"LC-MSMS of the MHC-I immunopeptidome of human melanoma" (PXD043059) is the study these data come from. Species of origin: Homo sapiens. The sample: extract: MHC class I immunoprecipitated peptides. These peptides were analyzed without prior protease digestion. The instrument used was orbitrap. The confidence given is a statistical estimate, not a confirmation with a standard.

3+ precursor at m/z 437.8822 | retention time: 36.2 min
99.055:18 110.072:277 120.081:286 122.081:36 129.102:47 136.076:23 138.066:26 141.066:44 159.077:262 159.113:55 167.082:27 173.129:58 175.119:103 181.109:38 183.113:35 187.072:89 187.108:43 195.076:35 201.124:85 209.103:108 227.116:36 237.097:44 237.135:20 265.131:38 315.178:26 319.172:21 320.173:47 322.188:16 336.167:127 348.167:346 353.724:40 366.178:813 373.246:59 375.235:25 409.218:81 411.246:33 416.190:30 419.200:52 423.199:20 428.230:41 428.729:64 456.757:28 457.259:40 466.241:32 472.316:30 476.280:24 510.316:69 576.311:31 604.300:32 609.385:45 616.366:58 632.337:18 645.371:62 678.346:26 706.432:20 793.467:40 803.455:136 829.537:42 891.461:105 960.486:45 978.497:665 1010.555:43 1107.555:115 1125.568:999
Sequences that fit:
  DAFSGRDSSITR: highly likely, 90%
PTMs: none | Molecular formula: C53H86N18O21 | Precursor mass error: +2.5 ppm | Matched intensity: 46% | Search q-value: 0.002 | Protein: Cystine/glutamate transporter (SLC7A11, Q9UPY5) | Protein's organism: Homo sapiens | Measured neutral mass: 1310.625 Da
Ion assignments: 175.119 is y_1; 476.280 is y_4; 678.346 is y_6; 891.461 is y_8; 978.497 is y_9; 1125.568 is y_10; 187.072 is b_2; 960.486 is y_9-H2O; 1107.555 is y_10-H2O; 159.077 is a_2; 173.129 is SI-CO internal; 183.113 is SI-H2O internal; 201.124 is SI internal; 416.190 is SGRD internal; 120.081 is Imm-F